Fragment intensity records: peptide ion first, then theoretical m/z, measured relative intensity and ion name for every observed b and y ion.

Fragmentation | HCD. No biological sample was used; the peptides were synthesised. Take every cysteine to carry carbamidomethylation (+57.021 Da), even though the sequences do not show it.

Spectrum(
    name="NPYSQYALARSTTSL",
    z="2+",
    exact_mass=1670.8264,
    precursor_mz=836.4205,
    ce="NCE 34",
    data={132.102: (30, "y1"), 212.103: (160, "b2"), 219.134: (110, "y2"), 320.182: (20, "y3"), 375.166: (390, "b3"), 462.198: (120, "b4"), 590.257: (40, "b5"), 664.362: (170, "y6"), 735.400: (380, "y7"), 753.320: (40, "b6"), 779.399: (30, "y14^2"), 824.357: (20, "b7"), 848.484: (400, "y8"), 919.521: (699, "y9"), 1082.584: (729, "y10"), 1164.580: (20, "b10"), 1210.643: (400, "y11"), 1297.675: (999, "y12"), 1352.659: (20, "b12"), 1460.738: (280, "y13"), 1557.791: (10, "y14")}
)

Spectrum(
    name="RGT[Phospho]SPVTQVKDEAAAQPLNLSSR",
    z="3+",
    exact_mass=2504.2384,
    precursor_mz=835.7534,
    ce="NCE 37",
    data={175.119: (140, "y1"), 214.130: (110, "b2"), 262.151: (30, "y2"), 349.183: (70, "y3"), 390.176: (50, "b7^2"), 395.144: (80, "b3"), 462.267: (30, "y4"), 482.176: (80, "b4"), 576.310: (270, "y5"), 625.300: (60, "b11^2"), 678.297: (210, "b6"), 689.394: (110, "y6"), 750.394: (50, "y14^2"), 786.447: (999, "y7"), 907.403: (140, "b8"), 914.505: (260, "y8"), 985.543: (440, "y9"), 1006.472: (210, "b9"), 1056.580: (370, "y10"), 1127.617: (220, "y11"), 1256.659: (160, "y12"), 1371.686: (260, "y13"), 1499.781: (100, "y14")}
)

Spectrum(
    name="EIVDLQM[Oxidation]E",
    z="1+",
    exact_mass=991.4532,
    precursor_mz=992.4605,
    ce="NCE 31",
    data={148.060: (130, "y1"), 243.134: (569, "b2"), 295.096: (999, "y2"), 342.202: (120, "b3"), 423.154: (480, "y3"), 457.229: (869, "b4"), 570.313: (180, "b5")}
)

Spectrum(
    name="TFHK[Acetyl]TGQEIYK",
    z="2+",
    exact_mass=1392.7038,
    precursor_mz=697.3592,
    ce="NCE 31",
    data={147.113: (190, "y1"), 310.176: (440, "y2"), 386.182: (320, "b3"), 423.260: (40, "y3"), 486.233: (80, "b8^2"), 556.288: (130, "b4"), 573.301: (999, "y9^2"), 646.835: (100, "y10^2"), 657.336: (50, "b5"), 737.383: (180, "y6"), 838.430: (400, "y7"), 842.416: (90, "b7"), 971.458: (290, "b8"), 1008.536: (410, "y8"), 1084.542: (120, "b9"), 1145.595: (130, "y9"), 1247.605: (30, "b10")}
)

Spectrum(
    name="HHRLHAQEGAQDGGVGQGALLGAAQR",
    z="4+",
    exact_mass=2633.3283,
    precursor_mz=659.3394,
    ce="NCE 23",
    data={374.215: (67, "y3"), 445.252: (133, "y4"), 502.273: (999, "y5"), 593.619: (133, "b17^3"), 612.626: (599, "b18^3"), 615.357: (466, "y6"), 633.316: (67, "b11^2"), 636.305: (466, "b19^3"), 674.000: (200, "b20^3"), 728.441: (200, "y7"), 747.851: (400, "b14^2"), 797.385: (333, "b15^2"), 825.896: (67, "b16^2"), 856.500: (200, "y9"), 889.925: (133, "b17^2"), 918.436: (133, "b18^2"), 953.954: (533, "b19^2"), 1010.496: (333, "b20^2")}
)

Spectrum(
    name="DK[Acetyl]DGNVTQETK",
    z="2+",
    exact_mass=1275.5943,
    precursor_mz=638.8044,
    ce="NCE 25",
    data={147.113: (60, "y1"), 248.160: (150, "y2"), 286.140: (529, "b2"), 377.203: (110, "y3"), 401.167: (260, "b3"), 458.188: (30, "b4"), 505.262: (130, "y4"), 572.231: (60, "b5"), 581.291: (80, "y10^2"), 606.309: (470, "y5"), 671.299: (190, "b6"), 705.378: (160, "y6"), 772.347: (40, "b7"), 819.421: (80, "y7"), 876.442: (390, "y8"), 900.406: (30, "b8"), 991.469: (999, "y9"), 1029.448: (40, "b9"), 1130.496: (20, "b10")}
)

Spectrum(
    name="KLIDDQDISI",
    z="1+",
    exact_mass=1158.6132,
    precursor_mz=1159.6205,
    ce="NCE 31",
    data={219.134: (20, "y2"), 242.186: (70, "b2"), 355.270: (210, "b3"), 470.297: (340, "b4"), 585.324: (400, "b5"), 713.383: (240, "b6"), 828.410: (999, "b7"), 918.441: (20, "y8"), 941.494: (569, "b8"), 1028.526: (230, "b9")}
)

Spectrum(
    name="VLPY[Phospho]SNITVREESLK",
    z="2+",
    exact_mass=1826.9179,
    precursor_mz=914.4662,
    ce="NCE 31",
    data={147.113: (20, "y1"), 213.160: (30, "b2"), 260.197: (20, "y2"), 347.229: (30, "y3"), 638.349: (10, "y11^2"), 761.415: (40, "y6"), 808.390: (999, "y13^2"), 860.484: (20, "y7"), 864.932: (60, "y14^2"), 961.531: (80, "y8"), 1074.615: (20, "y9"), 1188.658: (20, "y10"), 1275.690: (40, "y11"), 1518.720: (20, "y12"), 1615.773: (50, "y13")}
)

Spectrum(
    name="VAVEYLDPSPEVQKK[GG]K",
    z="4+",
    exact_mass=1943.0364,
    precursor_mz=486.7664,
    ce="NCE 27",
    data={147.113: (20, "y1"), 171.113: (100, "b2"), 270.181: (50, "b3"), 372.740: (10, "y5^2"), 385.556: (350, "y9^3"), 389.251: (30, "y2"), 399.224: (130, "b4"), 423.898: (40, "y10^3"), 437.261: (10, "y6^2"), 485.788: (589, "y7^2"), 517.346: (20, "y3"), 529.304: (200, "y8^2"), 562.287: (270, "b5"), 577.830: (999, "y9^2"), 635.344: (280, "y10^2"), 645.404: (30, "y4"), 675.371: (60, "b6"), 691.886: (20, "y11^2"), 744.473: (30, "y5"), 773.417: (30, "y12^2"), 790.398: (30, "b7"), 837.938: (10, "y13^2"), 873.515: (10, "y6"), 970.568: (70, "y7"), 1057.600: (10, "y8")}
)

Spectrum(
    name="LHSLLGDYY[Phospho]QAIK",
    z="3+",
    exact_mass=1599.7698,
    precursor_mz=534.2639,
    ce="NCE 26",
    data={147.113: (589, "y1"), 251.150: (60, "b2"), 260.197: (110, "y2"), 331.234: (220, "y3"), 338.182: (120, "b3"), 433.196: (569, "y6^2"), 451.266: (310, "b4"), 459.293: (300, "y4"), 490.710: (90, "y7^2"), 564.350: (440, "b5"), 571.750: (160, "b9^2"), 621.372: (110, "b6"), 702.322: (999, "y5"), 736.399: (509, "b7"), 865.386: (330, "y6"), 899.462: (100, "b8"), 1037.434: (90, "y8")}
)

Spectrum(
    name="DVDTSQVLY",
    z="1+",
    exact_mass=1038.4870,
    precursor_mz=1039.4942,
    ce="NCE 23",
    data={330.130: (20, "b3"), 431.177: (110, "b4"), 518.209: (50, "b5"), 522.292: (60, "y4"), 609.324: (20, "y5"), 646.268: (310, "b6"), 745.336: (999, "b7"), 825.399: (10, "y7"), 858.420: (420, "b8")}
)

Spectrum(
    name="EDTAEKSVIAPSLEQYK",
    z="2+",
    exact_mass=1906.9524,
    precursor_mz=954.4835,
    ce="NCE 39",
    data={147.113: (380, "y1"), 245.077: (400, "b2"), 310.176: (490, "y2"), 346.124: (420, "b3"), 417.162: (200, "b4"), 438.235: (270, "y3"), 546.204: (180, "b5"), 567.277: (280, "y4"), 674.299: (70, "b6"), 680.361: (220, "y5"), 761.331: (240, "b7"), 767.393: (130, "y6"), 860.400: (100, "b8"), 864.446: (999, "y7"), 935.483: (430, "y8"), 973.484: (80, "b9"), 1044.521: (120, "b10"), 1048.567: (140, "y9"), 1147.636: (50, "y10"), 1228.606: (30, "b12"), 1234.668: (130, "y11"), 1362.763: (40, "y12")}
)

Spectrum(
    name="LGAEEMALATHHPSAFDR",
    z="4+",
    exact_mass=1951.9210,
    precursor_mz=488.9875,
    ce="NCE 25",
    data={171.113: (120, "b2"), 175.119: (50, "y1"), 242.150: (30, "b3"), 346.672: (130, "y6^2"), 371.193: (10, "b4"), 380.184: (60, "y10^3"), 415.201: (50, "y7^2"), 417.879: (70, "y11^3"), 441.558: (30, "y12^3"), 483.731: (80, "y8^2"), 485.238: (20, "y13^3"), 500.235: (90, "b5"), 528.253: (30, "y14^3"), 534.255: (200, "y9^2"), 555.268: (20, "b16^3"), 569.773: (549, "y10^2"), 571.267: (120, "y15^3"), 594.946: (250, "y16^3"), 595.283: (220, "y5"), 613.953: (999, "y17^3"), 626.315: (390, "y11^2"), 631.276: (80, "b6"), 661.834: (390, "y12^2"), 692.336: (200, "y6"), 702.313: (150, "b7"), 727.354: (170, "y13^2"), 791.875: (180, "y14^2"), 815.397: (10, "b8"), 829.395: (80, "y7"), 856.396: (60, "y15^2"), 966.454: (10, "y8")}
)